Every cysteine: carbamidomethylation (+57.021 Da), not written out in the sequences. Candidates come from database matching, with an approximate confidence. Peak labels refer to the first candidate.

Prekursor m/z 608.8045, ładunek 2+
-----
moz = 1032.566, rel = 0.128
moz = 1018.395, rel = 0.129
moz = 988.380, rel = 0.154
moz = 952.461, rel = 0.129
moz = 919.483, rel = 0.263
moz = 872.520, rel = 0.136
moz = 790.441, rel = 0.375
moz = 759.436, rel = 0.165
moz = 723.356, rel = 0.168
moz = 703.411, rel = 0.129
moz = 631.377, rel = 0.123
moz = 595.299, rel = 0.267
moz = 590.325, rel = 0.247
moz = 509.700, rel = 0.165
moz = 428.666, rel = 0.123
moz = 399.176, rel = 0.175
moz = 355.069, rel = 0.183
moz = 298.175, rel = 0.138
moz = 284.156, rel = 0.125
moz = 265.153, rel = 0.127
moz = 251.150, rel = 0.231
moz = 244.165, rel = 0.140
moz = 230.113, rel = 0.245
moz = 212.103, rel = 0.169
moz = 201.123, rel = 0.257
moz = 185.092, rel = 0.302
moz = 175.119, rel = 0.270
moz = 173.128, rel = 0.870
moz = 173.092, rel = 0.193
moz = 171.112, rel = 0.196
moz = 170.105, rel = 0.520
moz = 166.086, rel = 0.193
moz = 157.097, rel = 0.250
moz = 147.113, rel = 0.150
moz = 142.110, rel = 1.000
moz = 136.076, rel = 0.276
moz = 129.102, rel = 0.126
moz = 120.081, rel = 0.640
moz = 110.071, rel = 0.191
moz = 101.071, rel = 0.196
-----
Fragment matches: 166.086 [y1+]; 265.153 [y2+]; 399.176 [b3+]; 595.299 [b5+]; 723.356 [b6+]; 952.461 [b8+]; 101.071 [imm(Q)]; 110.071 [imm(H)]; 120.081 [imm(F)]
Possible sequences:
- HFNPVQTQVF (prob. 65%)
- something unlisted (prob. 35%)

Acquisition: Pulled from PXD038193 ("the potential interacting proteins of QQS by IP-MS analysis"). Taxonomy: Arabidopsis thaliana. Conditions of this sample: material: anthers; time: flower stage 12-15; genotype: QQS overexpression (35S:QQS-Flag); extract: anti-FLAG immunoprecipitation. enzyme=trypsin. Fragment spectra were generated by HCD and measured on LTQ.